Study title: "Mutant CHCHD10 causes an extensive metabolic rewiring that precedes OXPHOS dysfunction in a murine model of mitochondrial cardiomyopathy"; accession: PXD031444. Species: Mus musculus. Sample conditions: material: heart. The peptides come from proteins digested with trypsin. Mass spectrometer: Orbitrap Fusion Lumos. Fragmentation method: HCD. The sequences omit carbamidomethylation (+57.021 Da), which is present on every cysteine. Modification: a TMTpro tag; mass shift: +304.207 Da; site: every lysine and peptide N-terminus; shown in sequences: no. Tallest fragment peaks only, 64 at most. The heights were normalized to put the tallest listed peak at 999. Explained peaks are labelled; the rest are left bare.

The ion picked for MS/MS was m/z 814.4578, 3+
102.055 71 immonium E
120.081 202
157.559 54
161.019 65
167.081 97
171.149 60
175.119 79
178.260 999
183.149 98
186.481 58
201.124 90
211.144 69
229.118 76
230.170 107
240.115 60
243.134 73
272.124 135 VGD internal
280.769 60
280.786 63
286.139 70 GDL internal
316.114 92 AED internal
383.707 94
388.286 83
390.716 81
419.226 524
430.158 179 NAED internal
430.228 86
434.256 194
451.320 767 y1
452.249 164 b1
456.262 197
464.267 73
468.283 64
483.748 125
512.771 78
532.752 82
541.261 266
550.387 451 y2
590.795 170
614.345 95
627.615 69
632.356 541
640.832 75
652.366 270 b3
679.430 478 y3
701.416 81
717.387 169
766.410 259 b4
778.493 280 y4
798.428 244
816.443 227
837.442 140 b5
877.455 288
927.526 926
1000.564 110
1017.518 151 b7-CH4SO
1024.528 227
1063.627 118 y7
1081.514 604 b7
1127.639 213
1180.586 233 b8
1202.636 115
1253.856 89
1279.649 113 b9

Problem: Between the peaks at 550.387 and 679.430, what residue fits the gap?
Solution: The spacing comes out at 129.043. That corresponds to glutamate (E), residue mass 129.043.

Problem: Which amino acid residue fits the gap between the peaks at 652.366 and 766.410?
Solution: A difference of 114.044 is observed; it matches asparagine (N), residue mass 114.043.

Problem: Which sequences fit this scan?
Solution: M[+15.9949]SINAEDVVVGDLVEVK
Posterior probability: 99%

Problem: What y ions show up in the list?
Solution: y1, y2, y3, y4 and y7.

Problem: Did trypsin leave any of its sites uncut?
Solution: It has none.

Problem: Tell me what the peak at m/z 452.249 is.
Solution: Assignment for m/z 452.249: b1, i.e. the first residue (M), charge 1+.

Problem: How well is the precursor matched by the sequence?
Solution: The error is +5.5 ppm, given a calculated m/z of 814.4533.